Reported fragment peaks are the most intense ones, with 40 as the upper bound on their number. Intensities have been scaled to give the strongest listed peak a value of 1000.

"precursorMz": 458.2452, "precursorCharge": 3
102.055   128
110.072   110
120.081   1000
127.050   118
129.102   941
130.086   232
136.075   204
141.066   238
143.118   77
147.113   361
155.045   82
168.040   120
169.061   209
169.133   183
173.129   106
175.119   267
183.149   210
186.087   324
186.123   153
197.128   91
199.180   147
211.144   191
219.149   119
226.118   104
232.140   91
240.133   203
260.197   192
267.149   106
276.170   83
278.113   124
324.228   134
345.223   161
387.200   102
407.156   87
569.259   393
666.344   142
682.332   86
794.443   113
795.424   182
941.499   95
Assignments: 147.11: y1 +K | 260.20: y2 +I | 666.34: y5 +NYE | 794.44: y6 +K | 941.50: y7 +F | 186.09: b2 +AN | 129.10: y1-H2O | 130.09: y1-NH3 | 169.06: b2-NH3 | 407.16: internal NYE | 102.06: E immonium | 120.08: F immonium | 136.08: Y immonium
Potential peptides:
- ANVFFKNYEIK	0.99
Modified residues: none; Error: -3.6 ppm; Bond coverage: 6 of 10; Species: Homo sapiens

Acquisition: Species of origin: Homo sapiens. The digest was prepared with trypsin. Precursors were fragmented using HCD.